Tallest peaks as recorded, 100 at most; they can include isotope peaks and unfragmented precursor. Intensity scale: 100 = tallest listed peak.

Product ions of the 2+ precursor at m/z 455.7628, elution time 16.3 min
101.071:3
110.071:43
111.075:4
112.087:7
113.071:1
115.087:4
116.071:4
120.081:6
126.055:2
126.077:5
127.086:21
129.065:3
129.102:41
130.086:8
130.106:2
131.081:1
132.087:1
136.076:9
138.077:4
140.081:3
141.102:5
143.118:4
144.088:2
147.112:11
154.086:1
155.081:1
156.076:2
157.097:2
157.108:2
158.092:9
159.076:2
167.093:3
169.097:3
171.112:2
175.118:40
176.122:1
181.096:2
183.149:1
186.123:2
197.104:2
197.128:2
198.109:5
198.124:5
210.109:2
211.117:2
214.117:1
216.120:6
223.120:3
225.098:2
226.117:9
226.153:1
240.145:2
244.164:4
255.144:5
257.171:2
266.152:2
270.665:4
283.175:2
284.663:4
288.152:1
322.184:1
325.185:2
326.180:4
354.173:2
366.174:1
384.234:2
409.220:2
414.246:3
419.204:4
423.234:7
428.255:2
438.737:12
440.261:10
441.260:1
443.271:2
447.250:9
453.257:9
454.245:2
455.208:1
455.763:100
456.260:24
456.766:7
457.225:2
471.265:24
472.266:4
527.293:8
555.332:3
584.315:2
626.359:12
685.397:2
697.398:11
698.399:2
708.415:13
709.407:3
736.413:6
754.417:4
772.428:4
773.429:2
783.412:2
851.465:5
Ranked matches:
1. [+57.0215]-RAVSPPAR (0.65)
Measured neutral mass: 909.511 Da
Interpreted peaks: 112.087 [R-NH3 immonium], 157.108 [y1-H2O], 158.092 [y1-NH3], 175.118 [y1], 176.122 [y1 13C], 255.144 [y5-H2O²⁺], 257.171 [a2], 284.663 [b5²⁺], 326.180 [y3-NH3], 384.234 [b3], 423.234 [y4-NH3], 440.261 [y4], 441.260 [y4 13C], 443.271 [a4], 447.250 [p-NH3²⁺], 453.257 [b4-H2O], 455.763 [p²⁺], 456.260 [p²⁺ 13C], 456.766 [p²⁺ 13C2], 471.265 [b4], 472.266 [b4 13C], 527.293 [y5], 626.359 [y6], 697.398 [y7], 698.399 [y7 13C], 708.415 [a7], 736.413 [b7]

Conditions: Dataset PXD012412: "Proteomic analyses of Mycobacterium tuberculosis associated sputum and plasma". Organisms in this study: Mycobacterium tuberculosis and Homo sapiens. Experimental condition: extract: FASP tryptic digest. For digestion, trypsin was used. Mass spectrometer: Q Exactive. Fragmentation method: HCD.